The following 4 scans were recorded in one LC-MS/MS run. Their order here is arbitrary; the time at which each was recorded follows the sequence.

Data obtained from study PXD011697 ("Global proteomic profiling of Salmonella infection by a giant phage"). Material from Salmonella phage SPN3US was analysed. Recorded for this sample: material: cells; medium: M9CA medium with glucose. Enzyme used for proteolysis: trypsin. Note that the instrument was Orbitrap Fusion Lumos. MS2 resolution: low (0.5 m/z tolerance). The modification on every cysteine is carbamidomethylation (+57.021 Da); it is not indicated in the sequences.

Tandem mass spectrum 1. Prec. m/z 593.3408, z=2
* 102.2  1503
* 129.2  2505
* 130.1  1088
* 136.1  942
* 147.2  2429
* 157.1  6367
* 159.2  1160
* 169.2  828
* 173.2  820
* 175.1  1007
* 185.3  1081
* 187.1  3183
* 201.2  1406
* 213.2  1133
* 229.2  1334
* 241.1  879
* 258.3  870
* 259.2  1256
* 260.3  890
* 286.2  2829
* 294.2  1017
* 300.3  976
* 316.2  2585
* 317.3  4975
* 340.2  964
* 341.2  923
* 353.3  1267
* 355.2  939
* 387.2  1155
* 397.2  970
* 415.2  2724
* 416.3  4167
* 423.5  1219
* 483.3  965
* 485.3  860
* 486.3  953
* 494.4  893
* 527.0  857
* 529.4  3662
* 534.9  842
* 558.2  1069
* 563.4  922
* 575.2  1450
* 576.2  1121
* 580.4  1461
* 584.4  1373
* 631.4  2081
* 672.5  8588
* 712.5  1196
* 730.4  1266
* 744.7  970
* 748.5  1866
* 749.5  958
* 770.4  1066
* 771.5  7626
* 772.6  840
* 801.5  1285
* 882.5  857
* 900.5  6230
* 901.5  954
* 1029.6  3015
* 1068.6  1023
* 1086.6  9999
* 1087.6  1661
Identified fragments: {"147.2": "y1", "260.3": "y2", "317.3": "y3", "416.3": "y4", "529.4": "y5", "672.5": "y6", "771.5": "y7", "900.5": "y8", "1029.6": "y9", "1086.6": "y10", "157.1": "b2", "286.2": "b3", "415.2": "b4", "770.4": "b7", "1068.6": "y10-18", "397.2": "b4-18", "258.3": "a3", "387.2": "a4", "486.3": "a5", "129.2": "a2 or y1-18", "584.4": "parent-18^2+", "772.6": "y7 iso1", "901.5": "y8 iso1", "1087.6": "y10 iso1"}
Rank 1: VGEEVE(+14.02)IVGIK
Probability: 90%
Alternatives: n/a
RT: 62.4 min

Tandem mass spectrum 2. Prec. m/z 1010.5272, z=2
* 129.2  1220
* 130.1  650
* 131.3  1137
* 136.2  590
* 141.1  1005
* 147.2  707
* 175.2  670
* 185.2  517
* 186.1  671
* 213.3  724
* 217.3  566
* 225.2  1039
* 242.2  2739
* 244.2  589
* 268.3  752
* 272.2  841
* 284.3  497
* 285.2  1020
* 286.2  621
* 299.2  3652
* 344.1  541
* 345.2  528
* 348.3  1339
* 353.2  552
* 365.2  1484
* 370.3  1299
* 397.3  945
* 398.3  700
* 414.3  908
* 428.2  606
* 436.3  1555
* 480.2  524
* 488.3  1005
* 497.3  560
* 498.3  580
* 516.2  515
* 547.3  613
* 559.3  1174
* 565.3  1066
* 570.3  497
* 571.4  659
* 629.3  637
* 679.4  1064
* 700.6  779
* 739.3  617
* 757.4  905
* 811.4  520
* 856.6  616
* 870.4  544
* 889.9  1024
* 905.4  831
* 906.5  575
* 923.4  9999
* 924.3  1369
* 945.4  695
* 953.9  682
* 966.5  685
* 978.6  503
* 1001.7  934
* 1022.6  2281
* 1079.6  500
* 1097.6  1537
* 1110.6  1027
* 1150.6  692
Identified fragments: {"147.2": "y1", "365.2": "y2", "436.3": "y3", "565.3": "y4", "679.4": "y5", "923.4": "y7", "1022.6": "y8", "1150.6": "y9", "889.9": "y15^2+", "242.2": "b2", "299.2": "b3", "757.4": "b7", "870.4": "b8", "1097.6": "b10", "129.2": "y1-18", "547.3": "y4-18", "905.4": "y7-18", "225.2": "b2-17", "739.3": "b7-18", "1079.6": "b10-18", "370.3": "a4", "1001.7": "parent-18^2+", "924.3": "y7 iso1"}
Rank 1: IQGVETELKVPFNEAW(+31.99)K
Probability: 90%
Alternatives: n/a
RT: 79.7 min

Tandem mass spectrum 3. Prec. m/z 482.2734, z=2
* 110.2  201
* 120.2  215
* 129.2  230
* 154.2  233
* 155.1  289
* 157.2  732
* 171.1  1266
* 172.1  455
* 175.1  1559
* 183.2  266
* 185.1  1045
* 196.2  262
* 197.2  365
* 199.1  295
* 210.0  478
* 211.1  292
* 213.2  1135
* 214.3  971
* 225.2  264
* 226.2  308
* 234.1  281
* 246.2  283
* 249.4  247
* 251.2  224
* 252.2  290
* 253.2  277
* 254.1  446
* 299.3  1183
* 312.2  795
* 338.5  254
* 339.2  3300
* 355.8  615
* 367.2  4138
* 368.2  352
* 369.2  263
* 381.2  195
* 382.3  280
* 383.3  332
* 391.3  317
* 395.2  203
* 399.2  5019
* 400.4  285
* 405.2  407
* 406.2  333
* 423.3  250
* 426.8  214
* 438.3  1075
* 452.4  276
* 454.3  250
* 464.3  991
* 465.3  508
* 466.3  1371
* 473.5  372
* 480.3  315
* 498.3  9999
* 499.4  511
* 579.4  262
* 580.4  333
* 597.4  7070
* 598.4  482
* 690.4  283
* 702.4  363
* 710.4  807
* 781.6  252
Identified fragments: {"175.1": "y1", "312.2": "y2", "399.2": "y3", "498.3": "y4", "597.4": "y5", "299.3": "y5^2+", "710.4": "y6", "781.6": "y7", "183.2": "b2", "254.1": "b3", "367.2": "b4", "466.3": "b5", "381.2": "y3-18", "480.3": "y4-18", "579.4": "y5-18", "155.1": "a2", "226.2": "a3", "339.2": "a4", "438.3": "a5", "110.2": "H immonium", "368.2": "b4 iso1", "400.4": "y3 iso1", "499.4": "y4 iso1", "598.4": "y5 iso1"}
Rank 1: (-18.01)-EAALVVSHR
Probability: 90%
Alternatives: n/a
RT: 39.2 min

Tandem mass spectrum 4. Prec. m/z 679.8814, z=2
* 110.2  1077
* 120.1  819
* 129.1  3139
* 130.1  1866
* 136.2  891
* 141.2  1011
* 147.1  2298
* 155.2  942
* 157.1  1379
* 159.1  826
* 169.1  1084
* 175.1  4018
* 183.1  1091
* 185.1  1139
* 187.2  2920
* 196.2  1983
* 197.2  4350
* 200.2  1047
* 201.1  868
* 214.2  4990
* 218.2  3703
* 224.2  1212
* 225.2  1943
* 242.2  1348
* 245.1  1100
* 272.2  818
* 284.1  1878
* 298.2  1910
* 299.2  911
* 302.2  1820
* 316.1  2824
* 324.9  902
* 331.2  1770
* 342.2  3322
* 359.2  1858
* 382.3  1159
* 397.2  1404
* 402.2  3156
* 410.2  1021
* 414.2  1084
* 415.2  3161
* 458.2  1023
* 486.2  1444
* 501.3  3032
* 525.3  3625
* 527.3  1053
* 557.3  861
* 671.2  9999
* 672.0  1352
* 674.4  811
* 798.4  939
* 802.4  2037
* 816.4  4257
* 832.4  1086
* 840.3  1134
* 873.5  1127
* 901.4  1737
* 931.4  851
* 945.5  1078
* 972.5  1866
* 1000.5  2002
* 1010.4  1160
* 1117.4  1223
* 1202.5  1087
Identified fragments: {"175.1": "y1", "359.2": "y3", "458.2": "y4", "557.3": "y5", "832.4": "y7", "945.5": "y8", "1202.5": "y11", "414.2": "b4", "527.3": "b5", "674.4": "b6", "802.4": "b7", "901.4": "b8", "1000.5": "b9", "157.1": "y1-18", "245.1": "y2-17", "342.2": "y3-17", "397.2": "b4-17", "129.1": "a1", "200.2": "a2", "671.2": "parent-18^2+", "120.1": "F immonium"}
Rank 1: RAGEIFQVVPSR
Probability: 99%
Alternatives: n/a
RT: 52.3 min